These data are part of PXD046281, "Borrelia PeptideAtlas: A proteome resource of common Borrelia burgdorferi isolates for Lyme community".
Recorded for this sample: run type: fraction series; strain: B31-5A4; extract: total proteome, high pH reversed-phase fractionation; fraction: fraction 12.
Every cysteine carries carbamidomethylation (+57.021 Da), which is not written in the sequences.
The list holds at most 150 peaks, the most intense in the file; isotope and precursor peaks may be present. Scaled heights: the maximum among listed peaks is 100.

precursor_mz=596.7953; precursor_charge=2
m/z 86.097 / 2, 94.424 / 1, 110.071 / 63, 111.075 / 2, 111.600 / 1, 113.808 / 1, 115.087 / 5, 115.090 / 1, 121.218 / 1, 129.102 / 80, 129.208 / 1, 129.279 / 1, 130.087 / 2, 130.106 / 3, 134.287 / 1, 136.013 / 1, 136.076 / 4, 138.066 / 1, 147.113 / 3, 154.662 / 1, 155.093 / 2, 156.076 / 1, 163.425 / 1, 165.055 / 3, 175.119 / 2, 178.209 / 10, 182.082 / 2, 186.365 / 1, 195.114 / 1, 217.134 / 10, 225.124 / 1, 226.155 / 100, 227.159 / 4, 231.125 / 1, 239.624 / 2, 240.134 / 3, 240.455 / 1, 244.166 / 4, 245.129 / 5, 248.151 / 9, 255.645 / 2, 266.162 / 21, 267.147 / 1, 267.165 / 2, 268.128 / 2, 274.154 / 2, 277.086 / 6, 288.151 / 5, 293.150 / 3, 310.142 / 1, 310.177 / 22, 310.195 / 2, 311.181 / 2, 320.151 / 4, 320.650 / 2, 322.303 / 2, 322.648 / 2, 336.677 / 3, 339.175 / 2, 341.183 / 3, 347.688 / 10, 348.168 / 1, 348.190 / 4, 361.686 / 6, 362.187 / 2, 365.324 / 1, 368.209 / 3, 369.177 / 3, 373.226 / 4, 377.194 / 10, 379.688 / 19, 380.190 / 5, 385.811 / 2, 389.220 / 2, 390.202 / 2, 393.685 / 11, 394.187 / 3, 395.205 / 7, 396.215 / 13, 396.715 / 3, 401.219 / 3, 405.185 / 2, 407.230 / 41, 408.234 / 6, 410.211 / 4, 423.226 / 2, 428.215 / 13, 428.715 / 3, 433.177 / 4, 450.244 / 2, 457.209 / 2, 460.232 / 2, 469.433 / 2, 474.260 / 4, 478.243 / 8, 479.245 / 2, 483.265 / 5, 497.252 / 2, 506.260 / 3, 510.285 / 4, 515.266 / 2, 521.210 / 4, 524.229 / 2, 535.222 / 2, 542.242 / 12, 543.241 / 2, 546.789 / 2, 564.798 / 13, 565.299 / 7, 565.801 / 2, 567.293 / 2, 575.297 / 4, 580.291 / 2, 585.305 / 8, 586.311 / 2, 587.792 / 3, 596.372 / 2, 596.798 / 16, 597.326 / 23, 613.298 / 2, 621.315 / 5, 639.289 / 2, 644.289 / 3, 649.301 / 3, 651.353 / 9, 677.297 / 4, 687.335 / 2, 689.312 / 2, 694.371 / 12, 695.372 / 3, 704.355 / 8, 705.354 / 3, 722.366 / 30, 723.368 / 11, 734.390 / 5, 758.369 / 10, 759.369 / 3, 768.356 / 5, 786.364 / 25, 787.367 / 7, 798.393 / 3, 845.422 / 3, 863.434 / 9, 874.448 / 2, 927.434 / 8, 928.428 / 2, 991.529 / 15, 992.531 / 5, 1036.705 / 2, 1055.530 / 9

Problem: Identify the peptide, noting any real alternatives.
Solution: HKEM[Oxidation]PFPKY
Certainty: very strong

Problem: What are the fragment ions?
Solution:
  182.082 y1
  310.177 y2
  407.230 y3
  651.353 y5
  798.393 y6
  927.434 y7
  1055.530 y8
  266.162 b2
  395.205 b3
  542.242 b4
  639.289 b5
  320.151 b5 2+
  786.364 b6
  393.685 b6 2+
  506.260 b8 2+
  293.150 y2-NH3
  389.220 y3-H2O
  390.202 y3-NH3
  734.390 y6-CH4SO
  863.434 y7-CH4SO
  991.529 y8-CH4SO
  248.151 b2-H2O
  377.194 b3-H2O
  478.243 b4-CH4SO
  524.229 b4-H2O
  575.297 b5-CH4SO
  722.366 b6-CH4SO
  768.356 b6-H2O
  497.252 b8-H2O 2+
  758.369 a6
  564.798 p-CH4SO 2+
  587.792 p-H2O 2+
  596.798 p 2+
  373.226 int FPK
  405.185 int KEM[Oxidation]
  521.210 int EM[Oxidation]PF
  110.071 imm. H
  136.076 imm. Y
  111.075 imm. H 13C
  267.165 b2 13C
  311.181 y2 13C
  320.650 b5 2+ 13C
  394.187 b6 2+ 13C
  408.234 y3 13C
  479.245 b4-CH4SO 13C
  543.241 b4 13C
  565.299 p-CH4SO 2+ 13C
  565.801 p-CH4SO 2+ 13C2
  723.368 b6-CH4SO 13C
  759.369 a6 13C
  787.367 b6 13C
  928.428 y7 13C
  992.531 y8-CH4SO 13C

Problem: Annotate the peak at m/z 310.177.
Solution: m/z 310.177 = y2; the last 2 residues (KY), charge 1+.

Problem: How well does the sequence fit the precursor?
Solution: The calculated value is m/z 596.7946, and the resulting error is +1.2 ppm.

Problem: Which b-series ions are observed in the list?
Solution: b2, b3, b4, b5, b6 and b8.

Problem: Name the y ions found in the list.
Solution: y1, y2, y3, y5, y6, y7 and y8.